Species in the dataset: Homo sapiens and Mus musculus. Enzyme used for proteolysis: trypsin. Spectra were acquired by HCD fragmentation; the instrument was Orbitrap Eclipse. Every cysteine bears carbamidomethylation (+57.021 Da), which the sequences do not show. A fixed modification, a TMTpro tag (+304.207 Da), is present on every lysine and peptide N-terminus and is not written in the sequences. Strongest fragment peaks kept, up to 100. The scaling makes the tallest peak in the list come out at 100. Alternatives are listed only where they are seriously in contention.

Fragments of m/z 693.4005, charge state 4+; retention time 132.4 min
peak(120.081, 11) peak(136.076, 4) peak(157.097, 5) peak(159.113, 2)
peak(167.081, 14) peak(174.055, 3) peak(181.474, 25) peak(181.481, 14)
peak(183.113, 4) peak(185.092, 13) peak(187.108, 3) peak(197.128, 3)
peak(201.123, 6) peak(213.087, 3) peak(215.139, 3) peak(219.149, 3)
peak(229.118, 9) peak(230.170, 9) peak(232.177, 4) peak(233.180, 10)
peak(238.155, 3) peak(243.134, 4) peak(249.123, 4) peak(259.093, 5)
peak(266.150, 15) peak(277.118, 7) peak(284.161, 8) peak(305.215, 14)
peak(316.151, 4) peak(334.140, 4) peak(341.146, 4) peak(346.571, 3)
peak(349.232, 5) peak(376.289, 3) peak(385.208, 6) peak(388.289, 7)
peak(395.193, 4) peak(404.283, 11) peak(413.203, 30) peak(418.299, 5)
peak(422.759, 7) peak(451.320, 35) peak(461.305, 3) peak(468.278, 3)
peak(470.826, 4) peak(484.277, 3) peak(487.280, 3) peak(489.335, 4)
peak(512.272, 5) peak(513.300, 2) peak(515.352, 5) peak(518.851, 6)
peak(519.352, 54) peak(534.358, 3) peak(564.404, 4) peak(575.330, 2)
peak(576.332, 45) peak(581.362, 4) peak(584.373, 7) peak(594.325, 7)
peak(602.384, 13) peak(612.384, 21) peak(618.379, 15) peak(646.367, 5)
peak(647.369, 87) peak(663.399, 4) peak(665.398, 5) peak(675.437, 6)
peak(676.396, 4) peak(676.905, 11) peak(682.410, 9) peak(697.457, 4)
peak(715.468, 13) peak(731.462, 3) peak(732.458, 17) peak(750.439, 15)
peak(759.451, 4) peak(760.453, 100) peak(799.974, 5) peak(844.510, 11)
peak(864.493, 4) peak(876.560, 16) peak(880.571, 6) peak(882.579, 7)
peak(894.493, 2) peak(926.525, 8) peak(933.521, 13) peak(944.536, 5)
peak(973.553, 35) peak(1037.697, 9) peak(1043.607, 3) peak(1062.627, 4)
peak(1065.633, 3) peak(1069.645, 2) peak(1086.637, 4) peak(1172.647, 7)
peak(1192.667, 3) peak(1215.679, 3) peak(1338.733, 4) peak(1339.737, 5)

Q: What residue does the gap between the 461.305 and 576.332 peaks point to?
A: Taking the difference yields 115.027, in agreement with aspartate (D), residue mass 115.027.

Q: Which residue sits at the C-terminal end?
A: Lysine, i.e. K.

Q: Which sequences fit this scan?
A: VGDAIPSVEVFEGEPGKK - 99%

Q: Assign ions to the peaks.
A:
  451.32 y1
  470.83 y3(2+)
  1037.70 y4
  519.35 y4(2+)
  346.57 y4(3+)
  612.38 y6(2+)
  676.91 y7(2+)
  750.44 y8(2+)
  799.97 y9(2+)
  864.49 y10(2+)
  404.28 b1
  461.31 b2
  576.33 b3
  647.37 b4
  760.45 b5
  944.54 b7
  1043.61 b8
  1172.65 b9
  926.53 b7-18
  376.29 a1
  732.46 a5
  157.10 int PS-28
  159.11 int SV-28
  167.08 int PS-18
  185.09 int PS
  187.11 int SV
  201.12 int VE-28
  229.12 int VE
  249.12 int FE-28
  266.15 int PSV-18
  277.12 int FE
  284.16 int PSV
  316.15 int SVE
  334.14 int FEG
  341.15 int GEPG
  413.20 int PSVE
  512.27 int PSVEV
  120.08 F immonium
  305.22 cleaved tag

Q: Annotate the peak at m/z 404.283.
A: The m/z 404.283 peak is b1, meaning the first residue (V), charge 1+.

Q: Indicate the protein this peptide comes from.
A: Peroxiredoxin-5, mitochondrial (Prdx5, P99029, Mus musculus), residues 54 to 71.

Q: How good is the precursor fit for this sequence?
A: We calculate m/z 693.4006, so the error is -0.2 ppm.

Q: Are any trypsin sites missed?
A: Cleavage was missed after K17, for a total of 1.